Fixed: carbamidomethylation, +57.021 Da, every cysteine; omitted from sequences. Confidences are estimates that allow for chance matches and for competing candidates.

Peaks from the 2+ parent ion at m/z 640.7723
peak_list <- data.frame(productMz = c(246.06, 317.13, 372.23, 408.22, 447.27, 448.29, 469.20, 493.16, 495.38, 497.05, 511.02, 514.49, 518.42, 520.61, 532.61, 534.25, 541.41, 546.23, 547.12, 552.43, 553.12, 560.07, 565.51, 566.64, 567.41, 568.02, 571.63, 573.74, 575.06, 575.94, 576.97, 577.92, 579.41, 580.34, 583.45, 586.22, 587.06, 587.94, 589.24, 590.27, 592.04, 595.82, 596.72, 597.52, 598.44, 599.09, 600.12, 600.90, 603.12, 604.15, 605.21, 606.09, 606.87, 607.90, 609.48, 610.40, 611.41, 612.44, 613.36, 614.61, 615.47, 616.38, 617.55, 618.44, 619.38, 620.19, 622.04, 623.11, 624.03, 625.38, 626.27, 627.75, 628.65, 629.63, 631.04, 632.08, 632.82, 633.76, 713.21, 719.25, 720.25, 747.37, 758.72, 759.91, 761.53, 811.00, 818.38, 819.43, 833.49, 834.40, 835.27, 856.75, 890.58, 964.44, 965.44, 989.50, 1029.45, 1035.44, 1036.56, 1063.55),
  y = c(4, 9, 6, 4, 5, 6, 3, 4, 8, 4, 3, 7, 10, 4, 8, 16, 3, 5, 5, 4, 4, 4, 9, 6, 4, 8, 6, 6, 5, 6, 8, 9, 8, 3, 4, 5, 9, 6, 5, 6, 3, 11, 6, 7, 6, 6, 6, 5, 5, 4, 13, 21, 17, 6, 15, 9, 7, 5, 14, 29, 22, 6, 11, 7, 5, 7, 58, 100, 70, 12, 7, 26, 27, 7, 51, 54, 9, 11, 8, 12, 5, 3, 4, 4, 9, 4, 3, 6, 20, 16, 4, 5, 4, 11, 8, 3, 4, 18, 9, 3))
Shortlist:
* MNAMNNASDNAK (99%)
Elemental formula: C48H81N17O20S2
Theoretical neutral mass: 1279.5285 Da
Precursor error: +1.2 ppm
Share of listed intensity explained: 19%
Source protein: ATP synthase gamma chain, chloroplastic (ATPC, P12113)
Protein positions: 313-324
Precursor neutral mass: 1279.530 Da
Order not fixed by the main ion series: M1-N2, D9-K12
Fragment matches: 632.08 = precursor-H2O++, 833.49 = y8, 1035.44 = y10, 534.25 = y5, 605.21 = y6, 719.25 = y7, 964.44 = y9, 518.42 = y10++, 1036.56 = y10 13C, 317.13 = b3, 965.44 = y9 13C, 448.29 = b4, 447.27 = y4, 720.25 = y7 13C, 246.06 = b2, 747.37 = b7

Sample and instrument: Origin (species): Chlamydomonas reinhardtii. The sample: material: cells; extract: anti-FLAG co-immunoprecipitate, gel band, in-gel trypsin digest. Protease for the digest: trypsin. Data were collected with CID fragmentation on LTQ Orbitrap. Fragments were measured at unit resolution, so match them within 0.5 m/z.